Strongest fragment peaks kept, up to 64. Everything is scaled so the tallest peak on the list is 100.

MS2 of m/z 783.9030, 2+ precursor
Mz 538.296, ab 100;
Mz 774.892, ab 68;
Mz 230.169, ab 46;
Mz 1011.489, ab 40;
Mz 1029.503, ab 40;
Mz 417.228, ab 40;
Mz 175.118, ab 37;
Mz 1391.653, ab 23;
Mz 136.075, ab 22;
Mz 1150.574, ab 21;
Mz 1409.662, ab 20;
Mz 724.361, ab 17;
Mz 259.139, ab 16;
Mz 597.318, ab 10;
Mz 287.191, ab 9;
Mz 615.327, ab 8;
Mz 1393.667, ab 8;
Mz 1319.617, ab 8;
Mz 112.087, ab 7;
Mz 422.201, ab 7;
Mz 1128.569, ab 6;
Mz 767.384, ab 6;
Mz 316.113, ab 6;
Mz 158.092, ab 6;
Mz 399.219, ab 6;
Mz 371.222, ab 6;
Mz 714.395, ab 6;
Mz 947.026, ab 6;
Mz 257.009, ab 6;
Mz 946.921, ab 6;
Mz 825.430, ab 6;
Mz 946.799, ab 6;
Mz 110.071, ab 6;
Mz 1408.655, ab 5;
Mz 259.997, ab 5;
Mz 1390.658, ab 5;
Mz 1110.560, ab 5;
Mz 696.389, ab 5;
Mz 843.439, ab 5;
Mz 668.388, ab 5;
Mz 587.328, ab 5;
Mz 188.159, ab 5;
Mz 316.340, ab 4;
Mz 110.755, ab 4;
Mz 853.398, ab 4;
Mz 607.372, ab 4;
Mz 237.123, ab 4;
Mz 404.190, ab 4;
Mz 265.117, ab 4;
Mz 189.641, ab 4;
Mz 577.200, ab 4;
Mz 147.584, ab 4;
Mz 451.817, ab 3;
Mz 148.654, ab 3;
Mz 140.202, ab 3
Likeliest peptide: no reliable match

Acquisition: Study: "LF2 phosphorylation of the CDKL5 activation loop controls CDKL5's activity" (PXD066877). Organism(s): Chlamydomonas reinhardtii. The sample: method: TMT 6-plex, Q Exactive Plus. Protein digestion was performed with trypsin. Acquired with HCD fragmentation.